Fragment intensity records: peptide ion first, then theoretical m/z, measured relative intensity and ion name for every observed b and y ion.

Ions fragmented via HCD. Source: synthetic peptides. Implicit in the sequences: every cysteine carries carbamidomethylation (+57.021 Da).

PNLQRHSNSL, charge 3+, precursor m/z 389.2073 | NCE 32
110.0706 43 immonium H
132.1019 80 y1
212.1030 72 b2
219.1339 34 y2
305.1770 4 b5^2
373.7065 45 b6^2
417.2225 60 b7^2
474.2439 100 b8^2
477.7594 5 y8^2
517.7599 28 b9^2
534.7809 9 y9^2
609.3467 21 b5
746.4056 14 b6
841.4275 10 y7
947.4806 4 b8

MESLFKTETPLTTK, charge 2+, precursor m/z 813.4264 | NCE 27
147.1128 26 y1
248.1605 45 y2
261.0904 31 b2
348.1224 53 b3
349.2082 38 y3
395.2213 2 y7^2
461.2065 24 b4
462.2922 3 y4
509.7926 8 y9^2
559.3450 53 y5
582.7839 5 b10^2
583.3268 14 y10^2
608.2748 21 b5
639.3259 3 b11^2
639.8688 17 y11^2
660.3926 29 y6
683.3848 100 y12^2
689.8498 6 b12^2
736.3698 10 b6
747.9061 24 y13^2
789.4352 28 y7
837.4175 16 b7
890.4829 98 y8
966.4601 16 b8
1018.5779 78 y9
1067.5078 30 b9
1165.6464 62 y10
1277.6447 15 b11
1365.7625 16 y12
1378.6923 11 b12
1479.7400 8 b13

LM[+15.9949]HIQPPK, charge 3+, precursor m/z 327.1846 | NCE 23
147.1128 11 y1
171.1128 6 y3^2
199.5965 4 b3^2
244.1656 35 y2
261.1267 1 b2
291.6841 2 y5^2
320.1678 19 b5^2
341.2183 100 y3
360.2136 13 y6^2
368.6942 8 b6^2
398.1856 38 b3
417.2206 1 b7^2
433.7313 69 y7^2
469.2769 4 y4
511.2697 12 b4
582.3610 11 y5
639.3283 12 b5
719.4199 3 y6

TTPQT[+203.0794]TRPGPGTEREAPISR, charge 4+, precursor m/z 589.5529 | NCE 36
203.1026 9 b2
414.7379 3 y7^2
543.3250 1 y5
643.3326 2 y16^3
672.3675 1 y6
683.8573 6 y13^2
686.0188 1 y17^3
718.3697 100 y18^3

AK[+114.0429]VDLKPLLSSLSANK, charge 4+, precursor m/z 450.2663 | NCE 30
131.0815 3 y2^2
147.1128 8 y1
210.1161 5 y4^2
257.1571 2 b6^3
261.1557 22 y2
266.6581 6 y5^2
314.1823 15 b2
332.1928 20 y3
413.2507 9 b3
419.2249 100 y4
433.7584 3 b7^2
490.3004 23 b8^2
515.3006 2 y10^2
528.2776 9 b4
532.3090 25 y5
546.8424 11 b9^2
590.3585 4 b10^2
619.3409 19 y6
633.8745 5 b11^2
641.3617 13 b5
706.3730 13 y7
769.4567 5 b6
819.4570 1 y8
979.5935 3 b8
1029.5939 2 y10

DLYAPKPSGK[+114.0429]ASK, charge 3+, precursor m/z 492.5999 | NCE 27
229.1183 14 b2
234.1448 1 y2
392.1816 5 b3
394.7167 2 y7^2
458.7642 4 y8^2
463.2187 2 b4
507.2906 47 y9^2
542.8091 36 y10^2
624.3408 100 y11^2
788.4261 28 y7
916.5211 2 y8
1013.5738 5 y9

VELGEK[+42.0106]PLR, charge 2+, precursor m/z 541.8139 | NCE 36
175.1190 11 y1
229.1183 60 b2
278.1843 3 y4^2
288.2030 1 y2
342.2024 1 b3
342.7056 2 y5^2
371.2163 4 y6^2
385.2558 35 y3
427.7584 6 y7^2
555.3613 35 y4
684.4039 15 y5
741.4254 100 y6
854.5094 94 y7
983.5520 17 y8

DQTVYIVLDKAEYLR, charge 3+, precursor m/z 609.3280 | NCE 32
175.1190 11 y1
244.0928 61 b2
288.2030 3 y2
345.1405 15 b3
390.2242 11 y6^2
444.2089 2 b4
447.7376 9 y7^2
451.2664 11 y3
504.2797 27 y8^2
553.8138 54 y9^2
580.3090 17 y4
588.3190 1 b10^2
610.3559 38 y10^2
651.3461 37 y5
691.8876 100 y11^2
741.4218 34 y12^2
779.4410 26 y6
791.9456 56 y13^2
894.4680 40 y7
932.5088 1 b8
1007.5520 49 y8
1106.6205 39 y9
1219.7045 11 y10
1382.7678 4 y11